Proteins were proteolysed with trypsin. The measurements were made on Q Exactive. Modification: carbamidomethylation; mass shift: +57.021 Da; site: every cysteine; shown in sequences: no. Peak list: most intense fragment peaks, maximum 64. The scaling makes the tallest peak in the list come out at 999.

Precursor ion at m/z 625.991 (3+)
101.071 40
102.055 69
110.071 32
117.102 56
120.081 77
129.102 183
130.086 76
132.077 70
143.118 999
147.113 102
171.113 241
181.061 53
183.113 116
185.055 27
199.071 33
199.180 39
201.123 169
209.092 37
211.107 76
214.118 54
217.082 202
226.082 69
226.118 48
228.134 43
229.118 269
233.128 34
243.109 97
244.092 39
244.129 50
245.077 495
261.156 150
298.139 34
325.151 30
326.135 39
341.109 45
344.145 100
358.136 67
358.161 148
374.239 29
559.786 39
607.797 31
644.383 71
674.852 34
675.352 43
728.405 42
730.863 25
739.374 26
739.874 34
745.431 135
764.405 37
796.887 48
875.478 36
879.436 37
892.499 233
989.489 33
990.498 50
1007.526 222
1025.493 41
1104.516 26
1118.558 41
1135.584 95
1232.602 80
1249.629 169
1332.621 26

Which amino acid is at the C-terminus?
Lysine, symbol K.

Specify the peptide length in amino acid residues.
16 residues.

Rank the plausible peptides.
- GLIDEVNQDFTNRINK | very high

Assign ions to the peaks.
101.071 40 Q immonium
102.055 69 E immonium
110.071 32 ?
117.102 56 ?
120.081 77 F immonium
129.102 183 y1-H2O
130.086 76 y1-NH3
132.077 70 ?
143.118 999 a2
147.113 102 y1
171.113 241 b2
181.061 53 ?
183.113 116 ?
185.055 27 ?
199.071 33 ?
199.180 39 ?
201.123 169 int ID-CO
209.092 37 ?
211.107 76 ?
214.118 54 int VN
217.082 202 int DE-CO
226.082 69 ?
226.118 48 ?
228.134 43 int IN
229.118 269 int ID
233.128 34 ?
243.109 97 int NQ
244.092 39 int QD
244.129 50 y2-NH3
245.077 495 int DE
261.156 150 y2
298.139 34 ?
325.151 30 ?
326.135 39 int DEV-H2O
341.109 45 ?
344.145 100 int DEV
358.136 67 int NQD
358.161 148 int IDE
374.239 29 y3
559.786 39 y9-NH3²⁺
607.797 31 ?
644.383 71 y5
674.852 34 y11²⁺
675.352 43 y11²⁺ M+1
728.405 42 y6-NH3
730.863 25 y12-NH3²⁺
739.374 26 y12²⁺
739.874 34 y12²⁺ M+1
745.431 135 y6
764.405 37 ?
796.887 48 y13²⁺
875.478 36 y7-NH3
879.436 37 ?
892.499 233 y7
989.489 33 ?
990.498 50 y8-NH3
1007.526 222 y8
1025.493 41 ?
1104.516 26 ?
1118.558 41 y9-NH3
1135.584 95 y9
1232.602 80 ?
1249.629 169 y10
1332.621 26 ?

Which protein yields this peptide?
Fibrinogen alpha chain (FGA, A0A3Q2HTG2), residues 69 to 84.

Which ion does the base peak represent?
The signal at m/z 143.118 corresponds to a2, namely the first 2 residues (GL), charge 1+, minus CO.

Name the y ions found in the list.
y1, y2, y3, y5, y6, y7, y8, y9, y10, y11, y12 and y13.

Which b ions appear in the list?
b2.